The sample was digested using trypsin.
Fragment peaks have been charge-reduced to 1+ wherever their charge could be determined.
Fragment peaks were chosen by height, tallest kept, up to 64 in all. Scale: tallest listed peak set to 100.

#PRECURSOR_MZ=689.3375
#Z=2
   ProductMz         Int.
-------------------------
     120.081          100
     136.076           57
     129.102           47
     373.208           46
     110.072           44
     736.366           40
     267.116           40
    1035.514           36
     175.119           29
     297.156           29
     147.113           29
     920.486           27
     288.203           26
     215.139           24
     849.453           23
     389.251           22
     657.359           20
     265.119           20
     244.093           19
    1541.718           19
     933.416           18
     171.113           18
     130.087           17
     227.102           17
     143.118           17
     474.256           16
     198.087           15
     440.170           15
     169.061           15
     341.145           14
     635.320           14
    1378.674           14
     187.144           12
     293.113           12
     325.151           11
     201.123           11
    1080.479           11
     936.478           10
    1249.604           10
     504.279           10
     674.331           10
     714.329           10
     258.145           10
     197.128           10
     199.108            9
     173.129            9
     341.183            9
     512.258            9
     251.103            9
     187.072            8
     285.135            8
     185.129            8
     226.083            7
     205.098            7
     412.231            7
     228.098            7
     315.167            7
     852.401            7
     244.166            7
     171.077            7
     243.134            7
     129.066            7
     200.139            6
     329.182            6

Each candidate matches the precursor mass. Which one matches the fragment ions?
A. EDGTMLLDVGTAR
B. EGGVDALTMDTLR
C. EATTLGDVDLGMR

Candidate B.

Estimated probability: 99%
Identified fragments: 736.366 -> y6, 1035.514 -> y9, 175.119 -> y1, 920.486 -> y8, 288.203 -> y2, 849.453 -> y7, 389.251 -> y3, 244.093 -> b3, 169.061 -> b2-H2O, 635.320 -> y5, 325.151 -> b4-H2O, 504.279 -> y4, 187.072 -> b2, 226.083 -> b3-H2O